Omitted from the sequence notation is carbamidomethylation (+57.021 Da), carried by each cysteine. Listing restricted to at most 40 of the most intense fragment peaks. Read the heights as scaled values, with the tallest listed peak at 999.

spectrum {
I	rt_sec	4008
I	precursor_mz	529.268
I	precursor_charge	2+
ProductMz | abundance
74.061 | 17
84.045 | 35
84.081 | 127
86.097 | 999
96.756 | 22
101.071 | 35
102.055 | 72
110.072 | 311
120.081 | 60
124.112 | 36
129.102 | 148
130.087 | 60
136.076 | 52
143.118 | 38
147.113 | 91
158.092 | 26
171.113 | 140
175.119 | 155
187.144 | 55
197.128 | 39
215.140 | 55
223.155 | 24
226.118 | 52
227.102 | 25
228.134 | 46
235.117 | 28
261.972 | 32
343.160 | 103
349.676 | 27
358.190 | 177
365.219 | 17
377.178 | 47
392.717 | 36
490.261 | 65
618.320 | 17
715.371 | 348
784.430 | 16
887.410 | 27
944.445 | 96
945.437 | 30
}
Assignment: IGGDPQLSDR
Estimated confidence: 99%
Molecular formula: C43H72N14O17
Monoisotopic mass: 1056.5200 Da
Explained intensity: 64%
Protein match: 6-phosphofructo-2-kinase domain-containing protein (TRIADDRAFT_37504, B3RUK6)
Neutral mass: 1056.521 Da
Order taken from the database: S8-D9
Peaks accounted for: 84.045 [immonium Q-NH3] | 86.097 [immonium L/I] | 101.071 [immonium Q] | 143.118 [a2+] | 158.092 [y1-NH3+] | 171.113 [b2+] | 175.119 [y1+] | 226.118 [PQ internal] | 228.134 [b3+] | 343.160 [b4+] | 349.676 [y6-NH3++] | 358.190 [y6++] | 377.178 [y3+] | 490.261 [y4+] | 618.320 [y5+] | 715.371 [y6+] | 944.445 [y9+]

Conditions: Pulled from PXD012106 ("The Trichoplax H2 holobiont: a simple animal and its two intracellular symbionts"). The sample analysed here came from Trichoplax sp. H2. Sample conditions: material: whole animals. Proteins were cut into peptides with trypsin. Which instrument and fragmentation? Q Exactive and HCD.